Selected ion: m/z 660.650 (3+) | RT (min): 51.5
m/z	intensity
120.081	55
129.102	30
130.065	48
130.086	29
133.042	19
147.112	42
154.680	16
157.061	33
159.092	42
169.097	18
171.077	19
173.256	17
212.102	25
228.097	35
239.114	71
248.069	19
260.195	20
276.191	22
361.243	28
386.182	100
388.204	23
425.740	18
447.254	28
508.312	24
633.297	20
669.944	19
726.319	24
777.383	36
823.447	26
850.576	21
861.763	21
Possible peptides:
* THFPNEQDTSSIDFTIK | 0.99
Modified residues: none
Elemental formula: C87H130N22O31
Theoretical neutral mass: 1978.9272 Da
Explained intensity: 50%
Order not shown by the fragments: T1-H2, P4-E6, Q7-S10, S11-D13
Assigned peaks: immonium F (120.081) | y1-H2O (129.102) | y1-NH3 (130.086) | y1 (147.112) | internal-PN (212.102) | b2 (239.114) | y2 (260.195) | y3 (361.243) | b3 (386.182) | y4 (508.312) | b6 (726.319) | y7 (823.447)

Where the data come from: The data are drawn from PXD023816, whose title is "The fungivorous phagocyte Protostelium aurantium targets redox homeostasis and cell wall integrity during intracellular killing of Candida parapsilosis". The study's record names Lodderomyces parapsilosis and Planoprotostelium fungivorum. Amoebae sonicated; granule-enriched pellet extracted with 2% acetic acid, concentrated (10 kDa filter), reduced, alkylated, precipitated, trypsin/LysC digested; nano-LC (Acclaim PepMap C18, 50 cm) on Q Exactive HF, positive mode, data-dependent Top15 HCD. Sample details: material: amoeba trophozoite cytoplasmic granules; medium: 2 mM phosphate buffer with Candida parapsilosis as food; extract: 2% acetic acid extract of membrane pellet, 10 kDa concentrated. Digestion enzyme: trypsin. MS used: Q Exactive HF.